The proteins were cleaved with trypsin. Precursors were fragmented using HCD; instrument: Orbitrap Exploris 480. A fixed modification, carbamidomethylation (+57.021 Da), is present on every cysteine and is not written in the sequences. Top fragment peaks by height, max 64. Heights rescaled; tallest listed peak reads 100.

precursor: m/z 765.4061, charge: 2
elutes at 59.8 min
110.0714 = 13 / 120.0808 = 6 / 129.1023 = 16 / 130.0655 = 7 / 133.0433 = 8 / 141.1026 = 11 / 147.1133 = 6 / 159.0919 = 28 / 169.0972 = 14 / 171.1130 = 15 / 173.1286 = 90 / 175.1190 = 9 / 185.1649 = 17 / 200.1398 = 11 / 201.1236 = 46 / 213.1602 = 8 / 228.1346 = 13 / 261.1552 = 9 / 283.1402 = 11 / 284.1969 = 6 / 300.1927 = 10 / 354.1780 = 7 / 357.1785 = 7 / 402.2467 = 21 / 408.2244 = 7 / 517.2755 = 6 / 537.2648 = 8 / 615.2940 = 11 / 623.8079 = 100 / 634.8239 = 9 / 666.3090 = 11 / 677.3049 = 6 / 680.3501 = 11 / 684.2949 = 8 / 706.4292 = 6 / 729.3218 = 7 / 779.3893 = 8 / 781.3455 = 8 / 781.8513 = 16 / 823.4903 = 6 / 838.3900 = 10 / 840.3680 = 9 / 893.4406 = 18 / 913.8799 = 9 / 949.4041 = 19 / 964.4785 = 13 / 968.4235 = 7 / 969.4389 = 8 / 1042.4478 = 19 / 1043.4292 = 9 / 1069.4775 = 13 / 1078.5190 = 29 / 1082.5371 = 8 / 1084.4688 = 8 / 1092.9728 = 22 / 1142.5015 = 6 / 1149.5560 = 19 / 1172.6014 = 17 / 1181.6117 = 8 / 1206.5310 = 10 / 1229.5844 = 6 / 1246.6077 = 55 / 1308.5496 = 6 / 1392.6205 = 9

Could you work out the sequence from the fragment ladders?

Precursor at m/z 765.4061 and 2+, hence neutral mass 1528.798 Da.

y series (read from the C-terminus; start 19.018, water plus a proton):
y1 147.1133: +128.0955 = K
y2 261.1552: +114.0419 = N
y3 408.2244: +147.0692 = F
y4 537.2648: +129.0404 = E
y5 666.3090: +129.0442 = E
y6 779.3893: +113.0803 = L/I
y7 893.4406: +114.0513 = N
y8 964.4785: +71.0379 = A
y9 1078.5190: +114.0405 = N
y10 1149.5560: +71.0370 = A
y11 1246.6077: +97.0517 = P
Beyond the last y ion, up to the whole peptide (MH+): 283.20 = a stretch that the mass alone does not identify

b ladder (N-terminus first), start = proton (1.007):
b2 171.1130: +170.1057 = perhaps A + V, or G + L/I (order unknown)
b3 284.1969: +113.0839 = L/I

What the steps support is [gap 170.1057]LPANANLEEFNK; they leave the rest open. Each L may be isoleucine.

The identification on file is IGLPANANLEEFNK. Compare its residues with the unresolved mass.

- IG: calculated 170.106, observed 170.1057
The whole peptide comes to 1528.789 Da, against 1528.798 measured.

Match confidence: 0.99
Explained peaks:
120.0808,imm. F
129.1023,y1-H2O
147.1133,y1
171.1130,b2
261.1552,y2
283.1402,internal PAN
284.1969,b3
354.1780,internal PANA
357.1785,internal NLE
408.2244,y3
537.2648,y4
615.2940,y11-NH3(2+)
623.8079,y11(2+)
666.3090,y5
680.3501,y12(2+)
779.3893,y6
893.4406,y7
964.4785,y8
1078.5190,y9
1149.5560,y10
1229.5844,y11-NH3
1246.6077,y11